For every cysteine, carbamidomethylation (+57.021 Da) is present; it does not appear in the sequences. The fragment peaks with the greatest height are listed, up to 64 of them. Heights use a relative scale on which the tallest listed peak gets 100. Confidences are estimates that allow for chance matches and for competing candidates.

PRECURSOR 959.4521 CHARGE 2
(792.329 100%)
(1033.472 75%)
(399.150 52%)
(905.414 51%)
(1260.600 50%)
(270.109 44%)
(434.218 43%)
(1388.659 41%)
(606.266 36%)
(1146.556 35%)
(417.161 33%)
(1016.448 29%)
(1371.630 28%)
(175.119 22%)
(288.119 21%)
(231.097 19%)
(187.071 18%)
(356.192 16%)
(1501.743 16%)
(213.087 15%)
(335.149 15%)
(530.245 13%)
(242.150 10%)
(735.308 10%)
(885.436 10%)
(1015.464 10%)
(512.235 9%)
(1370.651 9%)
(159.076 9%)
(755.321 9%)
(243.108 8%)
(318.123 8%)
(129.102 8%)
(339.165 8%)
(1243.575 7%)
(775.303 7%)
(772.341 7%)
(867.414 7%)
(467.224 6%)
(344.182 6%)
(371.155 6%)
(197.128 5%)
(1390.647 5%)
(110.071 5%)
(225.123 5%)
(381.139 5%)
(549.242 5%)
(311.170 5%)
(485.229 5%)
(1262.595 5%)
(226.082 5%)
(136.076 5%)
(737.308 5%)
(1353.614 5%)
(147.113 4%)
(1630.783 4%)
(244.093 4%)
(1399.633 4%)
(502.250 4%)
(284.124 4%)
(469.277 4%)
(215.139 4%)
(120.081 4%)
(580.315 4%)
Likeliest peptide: DATEIQNIQIGEGDVCR (99%)
Chemical formula: C77H128N24O31S
Intensity explained: 90%
Bond coverage: 15 of 16
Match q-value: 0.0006
Peaks accounted for:
(792.329 100%) y7
(1033.472 75%) y9
(399.150 52%) b4-H2O
(905.414 51%) y8
(1260.600 50%) y11
(270.109 44%) b3-H2O
(434.218 43%) y3
(1388.659 41%) y12
(606.266 36%) y5
(1146.556 35%) y10
(417.161 33%) b4
(1016.448 29%) y9-NH3
(1371.630 28%) y12-NH3
(175.119 22%) y1
(288.119 21%) b3
(231.097 19%) int(TE)
(187.071 18%) b2
(356.192 16%) int(IQN)
(1501.743 16%) y13
(213.087 15%) int(TE-H2O)
(335.149 15%) y2
(530.245 13%) b5
(242.150 10%) int(IQ)
(735.308 10%) y6
(885.436 10%) b8
(1015.464 10%) y9-H2O
(512.235 9%) b5-H2O
(1370.651 9%) y12-H2O
(159.076 9%) a2
(755.321 9%) b7-NH3
(243.108 8%) int(QN)
(318.123 8%) y2-NH3
(129.102 8%) ?
(339.165 8%) ?
(1243.575 7%) y11-NH3
(775.303 7%) y7-NH3
(772.341 7%) b7
(867.414 7%) b8-H2O
(467.224 6%) ?
(344.182 6%) int(TEI)
(371.155 6%) ?
(197.128 5%) ?
(1390.647 5%) ?
(110.071 5%) ?
(225.123 5%) ?
(381.139 5%) ?
(549.242 5%) y4
(311.170 5%) ?
(485.229 5%) ?
(1262.595 5%) ?
(226.082 5%) int(GEG-H2O)
(136.076 5%) ?
(737.308 5%) ?
(1353.614 5%) ?
(147.113 4%) ?
(1630.783 4%) y14
(244.093 4%) int(GEG)
(1399.633 4%) ?
(502.250 4%) a5
(284.124 4%) ?
(469.277 4%) int(IQNI)
(215.139 4%) ?
(120.081 4%) ?
(580.315 4%) ?

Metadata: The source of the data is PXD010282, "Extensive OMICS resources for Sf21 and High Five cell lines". The study covers Spodoptera frugiperda and Trichoplusia ni. Experimental condition: strain: Sf21; material: cells; extract: tryptic peptides, high pH reversed-phase prefractionated; method: MaxQuant Andromeda peak list, HCD FTMS. Digestion protease: trypsin. These are deconvoluted peaks, so an ion of higher charge, the precursor included, can appear at its 1+ m/z.